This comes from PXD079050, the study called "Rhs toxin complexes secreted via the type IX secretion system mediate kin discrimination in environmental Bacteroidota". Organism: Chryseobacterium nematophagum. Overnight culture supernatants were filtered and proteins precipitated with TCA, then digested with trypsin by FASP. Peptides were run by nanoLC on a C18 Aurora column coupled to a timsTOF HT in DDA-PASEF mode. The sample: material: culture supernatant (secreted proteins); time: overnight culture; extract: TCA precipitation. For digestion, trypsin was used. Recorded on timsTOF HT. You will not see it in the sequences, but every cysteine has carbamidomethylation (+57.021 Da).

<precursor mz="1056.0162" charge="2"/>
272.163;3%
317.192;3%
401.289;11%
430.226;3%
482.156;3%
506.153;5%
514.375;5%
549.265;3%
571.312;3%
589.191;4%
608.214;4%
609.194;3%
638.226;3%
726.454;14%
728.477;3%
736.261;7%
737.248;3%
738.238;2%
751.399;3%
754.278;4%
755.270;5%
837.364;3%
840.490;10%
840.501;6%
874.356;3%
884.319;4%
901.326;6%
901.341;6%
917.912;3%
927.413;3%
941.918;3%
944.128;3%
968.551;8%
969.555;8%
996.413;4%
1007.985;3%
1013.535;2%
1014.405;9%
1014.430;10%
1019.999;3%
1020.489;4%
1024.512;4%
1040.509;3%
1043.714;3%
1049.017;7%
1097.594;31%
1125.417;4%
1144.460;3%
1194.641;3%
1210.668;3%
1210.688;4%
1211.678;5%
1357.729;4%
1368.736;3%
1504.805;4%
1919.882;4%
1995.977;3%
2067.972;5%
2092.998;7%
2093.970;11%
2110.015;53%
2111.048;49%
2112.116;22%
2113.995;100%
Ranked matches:
  DM(ox)QDTFFIEQNPDILLR, very high
Share of listed intensity explained: 29%
Bond coverage: 11 of 16
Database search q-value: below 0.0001
Observed mass: 2110.018 Da
Residues the ladder does not order: M2-D4, P12-D13, L15-R17
Labelled peaks: 401.289 (y3), 506.153 (b4), 514.375 (y4), 589.191 (b5-H2O), 726.454 (y6), 736.261 (b6-H2O), 737.248 (b6-NH3), 754.278 (b6), 840.490 (y7), 884.319 (b7-NH3), 901.341 (b7), 968.551 (y8), 969.555 (y8 M+1), 996.413 (b8-H2O), 1014.430 (b8), 1097.594 (y9), 1210.688 (y10), 1357.729 (y11), 1504.805 (y12), 1919.882 (b16-NH3), 1995.977 (y16)